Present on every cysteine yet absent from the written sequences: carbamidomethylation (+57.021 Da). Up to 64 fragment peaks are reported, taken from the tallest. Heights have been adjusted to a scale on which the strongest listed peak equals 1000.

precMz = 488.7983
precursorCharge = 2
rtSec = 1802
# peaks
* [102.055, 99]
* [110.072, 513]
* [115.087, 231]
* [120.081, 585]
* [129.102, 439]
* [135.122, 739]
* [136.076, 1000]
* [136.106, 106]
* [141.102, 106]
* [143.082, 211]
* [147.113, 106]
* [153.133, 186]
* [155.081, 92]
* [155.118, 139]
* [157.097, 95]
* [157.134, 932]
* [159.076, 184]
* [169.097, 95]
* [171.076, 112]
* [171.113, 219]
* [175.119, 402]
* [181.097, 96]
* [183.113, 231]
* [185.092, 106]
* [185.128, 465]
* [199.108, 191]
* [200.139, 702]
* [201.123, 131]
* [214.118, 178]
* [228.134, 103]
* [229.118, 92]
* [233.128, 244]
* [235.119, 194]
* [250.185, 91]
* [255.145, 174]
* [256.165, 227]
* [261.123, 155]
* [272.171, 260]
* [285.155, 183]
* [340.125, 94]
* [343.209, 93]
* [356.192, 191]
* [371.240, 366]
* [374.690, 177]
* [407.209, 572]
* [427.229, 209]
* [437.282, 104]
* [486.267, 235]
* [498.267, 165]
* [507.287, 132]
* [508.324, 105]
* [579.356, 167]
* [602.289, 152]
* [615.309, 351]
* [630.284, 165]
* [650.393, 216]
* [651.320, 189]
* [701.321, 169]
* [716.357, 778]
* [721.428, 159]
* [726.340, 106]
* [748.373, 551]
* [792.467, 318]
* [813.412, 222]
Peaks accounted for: {"y1": 153.133, "y5": 437.282, "y6": 508.324, "y7": 579.356, "y8": 650.393, "y9": 721.428, "b2": 143.082, "b3": 256.165, "y1-H2O": 135.122, "y1-NH3": 136.106, "a2": 115.087}
Putative peptide: AAIAAAAAAAAK(+6)
Probability correct: 0.90
Mods: a heavy SILAC label on K12; Chemical formula: C36[13C]6H75N13O13; Intensity explained: 15%; Bond coverage: 7 of 11; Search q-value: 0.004; Precursor neutral mass: 975.582 Da; Residues whose order the peaks leave open: none

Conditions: Species: Mus musculus. Recorded for this sample: treatment: pulsed SILAC heavy lysine diet. Proteolysis was carried out with trypsin. Peptides were fragmented with HCD.